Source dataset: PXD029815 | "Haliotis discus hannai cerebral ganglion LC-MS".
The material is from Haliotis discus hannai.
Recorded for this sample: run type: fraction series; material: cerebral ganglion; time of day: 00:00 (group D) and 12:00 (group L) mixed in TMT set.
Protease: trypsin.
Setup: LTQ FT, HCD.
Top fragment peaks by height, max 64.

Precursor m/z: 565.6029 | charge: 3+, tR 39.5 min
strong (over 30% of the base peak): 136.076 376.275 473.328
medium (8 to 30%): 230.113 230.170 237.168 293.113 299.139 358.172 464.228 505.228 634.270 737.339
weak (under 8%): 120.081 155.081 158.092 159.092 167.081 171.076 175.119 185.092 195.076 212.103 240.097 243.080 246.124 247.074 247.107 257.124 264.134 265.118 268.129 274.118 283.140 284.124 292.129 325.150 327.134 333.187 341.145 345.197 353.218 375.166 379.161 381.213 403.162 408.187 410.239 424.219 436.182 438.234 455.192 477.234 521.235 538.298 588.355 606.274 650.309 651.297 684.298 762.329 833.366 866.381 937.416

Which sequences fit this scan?
TQQYYYEMDPK(+229.16) 99%

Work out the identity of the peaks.
136.076 imm(Y); 212.103 b2-H2O; 230.113 b2; 230.170 intact tag; 237.168 y2²⁺; 247.074 MD internal; 257.124 QQ internal; 264.134 QY-CO internal; 265.118 YE-CO internal; 292.129 QY internal; 293.113 YE internal; 299.139 YY-CO internal; 327.134 YY internal; 341.145 b3-NH3; 358.172 b3; 376.275 y1; 455.192 QYY internal; 473.328 y2; 521.235 b4; 588.355 y3; 684.298 b5

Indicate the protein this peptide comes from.
Alpha-1,4 glucan phosphorylase (Pyg, A0A4P2VS78), residues 72 to 82.

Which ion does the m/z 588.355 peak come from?
m/z 588.355 is identified as y3, representing the last 3 residues (DPK), charge 1+.

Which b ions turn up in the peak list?
b2, b3, b4 and b5.